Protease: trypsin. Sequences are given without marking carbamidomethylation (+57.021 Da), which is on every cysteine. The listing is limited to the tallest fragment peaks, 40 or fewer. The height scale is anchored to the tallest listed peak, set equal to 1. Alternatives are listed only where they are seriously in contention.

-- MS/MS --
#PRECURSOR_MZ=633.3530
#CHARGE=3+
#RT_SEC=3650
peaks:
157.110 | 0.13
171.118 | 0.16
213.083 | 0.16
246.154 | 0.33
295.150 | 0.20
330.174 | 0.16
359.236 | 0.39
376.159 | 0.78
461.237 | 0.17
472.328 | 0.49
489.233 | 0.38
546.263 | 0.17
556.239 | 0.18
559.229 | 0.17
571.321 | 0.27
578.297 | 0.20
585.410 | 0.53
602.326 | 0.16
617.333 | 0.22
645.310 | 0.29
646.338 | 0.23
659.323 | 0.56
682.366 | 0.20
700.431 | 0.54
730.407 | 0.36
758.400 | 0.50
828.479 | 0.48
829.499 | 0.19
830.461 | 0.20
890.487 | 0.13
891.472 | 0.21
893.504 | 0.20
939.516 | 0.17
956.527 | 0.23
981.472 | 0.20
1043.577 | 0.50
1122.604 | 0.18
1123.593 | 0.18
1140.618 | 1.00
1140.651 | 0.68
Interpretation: LGVPDYIPSQQDILLAR
P(correct): 90%
Mass error: +3.3 ppm
Matched intensity: 58%
Bond coverage: 11 of 16
Order taken from the database: L1-G2, V3-Y6, A16-R17
Identified fragments: 157.110 = y(1)-H2O, 171.118 = b(2), 213.083 = int(PD), 246.154 = y(2), 359.236 = y(3), 461.237 = int(YIPS), 472.328 = y(4), 489.233 = int(PDYI), 556.239 = int(PSQQD), 585.410 = y(5), 617.333 = a(6), 645.310 = b(6), 700.431 = y(6), 730.407 = a(7), 758.400 = b(7), 828.479 = y(7), 939.516 = y(8)-NH3, 956.527 = y(8), 1043.577 = y(9), 1122.604 = y(10)-H2O, 1123.593 = y(10)-NH3, 1140.651 = y(10)